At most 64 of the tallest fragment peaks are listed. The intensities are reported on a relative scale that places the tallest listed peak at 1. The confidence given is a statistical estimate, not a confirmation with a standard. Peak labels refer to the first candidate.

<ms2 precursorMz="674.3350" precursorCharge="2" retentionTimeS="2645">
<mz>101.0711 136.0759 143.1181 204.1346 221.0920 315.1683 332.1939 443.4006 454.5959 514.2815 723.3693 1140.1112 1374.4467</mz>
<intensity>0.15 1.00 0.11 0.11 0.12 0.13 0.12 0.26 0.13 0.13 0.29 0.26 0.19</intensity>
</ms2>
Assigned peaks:
  101.0711 immonium Q
  136.0759 immonium Y
  204.1346 y2
  221.0920 b2
  315.1683 y3-NH3
  332.1939 y3
  723.3693 y6
Peptide call: YGLQYYEVQGK - 90%
Modified residues: none
Calculated mass: 1346.6507 Da
Matched intensity: 64%
Cleavages seen: 4 of 10
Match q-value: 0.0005
Measured neutral mass: 1346.655 Da
Order not shown by the fragments: Y1-G2, L3-Y5, Y6-V8, G10-K11

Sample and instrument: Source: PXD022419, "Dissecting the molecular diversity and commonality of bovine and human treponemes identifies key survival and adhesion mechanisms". Recorded for this sample: material: cell pellet. Proteins were cut into peptides with trypsin. Instrument for these spectra: Q Exactive.